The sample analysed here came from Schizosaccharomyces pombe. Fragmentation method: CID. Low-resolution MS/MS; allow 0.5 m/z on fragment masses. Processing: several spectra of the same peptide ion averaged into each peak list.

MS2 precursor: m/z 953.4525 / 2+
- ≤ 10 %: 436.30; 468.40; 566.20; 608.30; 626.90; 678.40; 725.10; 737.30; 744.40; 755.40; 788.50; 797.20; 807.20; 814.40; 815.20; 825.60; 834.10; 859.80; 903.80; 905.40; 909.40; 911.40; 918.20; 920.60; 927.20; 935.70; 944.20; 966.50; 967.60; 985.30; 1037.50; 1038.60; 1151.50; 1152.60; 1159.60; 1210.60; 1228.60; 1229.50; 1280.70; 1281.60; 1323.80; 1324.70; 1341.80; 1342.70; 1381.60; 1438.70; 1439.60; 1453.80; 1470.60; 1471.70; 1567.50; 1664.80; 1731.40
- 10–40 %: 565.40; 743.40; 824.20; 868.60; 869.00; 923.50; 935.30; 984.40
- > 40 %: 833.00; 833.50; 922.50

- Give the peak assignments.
  436.30 y3 | 565.40 y4 | 678.40 y5 | 825.60 y6 | 922.50 y7 | 1037.50 y8 | 1151.50 y9 | 1280.70 y10 | 1381.60 y11 | 1438.70 y12 | 1664.80 y14 | 833.00 y14++ | 868.60 y15++ | 755.40 b8 | 984.40 b10 | 1228.60 b12 | 1341.80 b13 | 1470.60 b14 | 824.20 y14-H2O++ | 608.30 b7-H2O | 737.30 b8-H2O | 966.50 b10-H2O | 1210.60 b12-H2O | 1323.80 b13-H2O | 923.50 y7 iso1 | 985.30 b10 iso1 | 1038.60 y8 iso1 | 1152.60 y9 iso1 | 1229.50 b12 iso1 | 1281.60 y10 iso1 | 1342.70 b13 iso1 | 1439.60 y12 iso1 | 1471.70 b14 iso1

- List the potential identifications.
  1) VAAPEGTENDPFIENFR (confidence 0.99)

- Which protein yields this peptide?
  Probable cation-transporting ATPase C1672.11c (SPCC1672.11c, O74431), residues 242 to 258.

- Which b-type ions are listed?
  b8, b10, b12, b13 and b14.

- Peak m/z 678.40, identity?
  The peak at m/z 678.40 is y5: the last 5 residues (IENFR), charge 1+.

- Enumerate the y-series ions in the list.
  y3, y4, y5, y6, y7, y8, y9, y10, y11, y12, y14 and y15.